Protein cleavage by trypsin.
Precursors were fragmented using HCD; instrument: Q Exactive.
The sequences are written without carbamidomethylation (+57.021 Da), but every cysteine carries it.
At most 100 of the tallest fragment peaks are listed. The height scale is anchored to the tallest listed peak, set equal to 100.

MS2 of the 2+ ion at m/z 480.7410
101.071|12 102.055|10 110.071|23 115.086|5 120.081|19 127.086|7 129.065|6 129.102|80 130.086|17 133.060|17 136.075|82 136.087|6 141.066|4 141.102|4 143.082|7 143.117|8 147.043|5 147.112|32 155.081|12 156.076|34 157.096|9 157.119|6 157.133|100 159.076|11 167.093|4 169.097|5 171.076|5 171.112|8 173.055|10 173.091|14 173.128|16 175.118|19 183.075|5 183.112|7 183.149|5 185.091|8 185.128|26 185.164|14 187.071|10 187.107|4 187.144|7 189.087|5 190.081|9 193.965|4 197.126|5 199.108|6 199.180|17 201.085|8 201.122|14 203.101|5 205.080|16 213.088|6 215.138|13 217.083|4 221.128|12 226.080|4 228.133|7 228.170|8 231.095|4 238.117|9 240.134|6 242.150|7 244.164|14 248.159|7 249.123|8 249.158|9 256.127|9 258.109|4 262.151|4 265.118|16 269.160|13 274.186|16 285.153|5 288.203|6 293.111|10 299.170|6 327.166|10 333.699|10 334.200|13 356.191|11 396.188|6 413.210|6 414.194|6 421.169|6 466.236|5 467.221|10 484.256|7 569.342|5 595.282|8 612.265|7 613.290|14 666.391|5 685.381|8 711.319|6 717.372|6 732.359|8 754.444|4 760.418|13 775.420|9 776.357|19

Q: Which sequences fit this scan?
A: ALYEQSLH
Probability correct: 0.99

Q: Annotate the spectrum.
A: 101.07: immonium Q; 102.06: immonium E; 110.07: immonium H; 136.08: immonium Y; 156.08: y1; 157.13: a2; 185.13: b2; 269.16: y2; 356.19: y3; 421.17: internal-YEQ; 466.24: y4-H2O; 467.22: y4-NH3; 484.26: y4; 595.28: y5-H2O; 613.29: y5; 776.36: y6